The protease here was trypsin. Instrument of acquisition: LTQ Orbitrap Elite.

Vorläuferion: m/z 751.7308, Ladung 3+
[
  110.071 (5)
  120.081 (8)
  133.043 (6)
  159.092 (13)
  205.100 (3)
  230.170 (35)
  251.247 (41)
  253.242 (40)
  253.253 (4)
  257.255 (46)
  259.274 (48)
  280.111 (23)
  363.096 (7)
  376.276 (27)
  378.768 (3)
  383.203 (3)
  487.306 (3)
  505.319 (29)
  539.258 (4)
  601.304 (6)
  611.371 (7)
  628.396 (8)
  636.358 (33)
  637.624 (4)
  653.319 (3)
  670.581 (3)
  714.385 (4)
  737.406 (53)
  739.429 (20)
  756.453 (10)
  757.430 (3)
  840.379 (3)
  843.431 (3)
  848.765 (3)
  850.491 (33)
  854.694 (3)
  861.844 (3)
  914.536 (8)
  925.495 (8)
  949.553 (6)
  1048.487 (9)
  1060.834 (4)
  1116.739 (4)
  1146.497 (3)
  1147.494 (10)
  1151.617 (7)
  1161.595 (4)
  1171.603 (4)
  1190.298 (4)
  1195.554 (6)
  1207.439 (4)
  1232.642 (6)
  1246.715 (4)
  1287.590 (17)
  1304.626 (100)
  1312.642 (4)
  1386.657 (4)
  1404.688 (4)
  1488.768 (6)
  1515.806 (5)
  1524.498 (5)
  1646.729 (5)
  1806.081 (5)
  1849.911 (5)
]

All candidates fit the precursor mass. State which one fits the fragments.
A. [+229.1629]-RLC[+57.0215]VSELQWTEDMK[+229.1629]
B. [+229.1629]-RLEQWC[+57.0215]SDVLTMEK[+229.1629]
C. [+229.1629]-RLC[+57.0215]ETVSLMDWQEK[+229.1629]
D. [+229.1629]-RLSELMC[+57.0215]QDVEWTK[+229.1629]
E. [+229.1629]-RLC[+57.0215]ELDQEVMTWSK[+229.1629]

Answer: B

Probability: 99%
Fragment annotation: 1304.63: b8, 737.41: y4, 230.17: tag ion, 636.36: y3, 850.49: y5, 505.32: y2, 376.28: y1, 739.43: b4-NH3, 1287.59: b8-NH3, 159.09: immonium W, 756.45: b4, 628.40: b3, 611.37: b3-NH3, 363.10: int. C[+57.0215]SD, 1151.62: y8, 133.04: immonium C(cam), 949.55: y6, 1849.91: y13-H2O, 1386.66: b9-NH3, 487.31: y2-H2O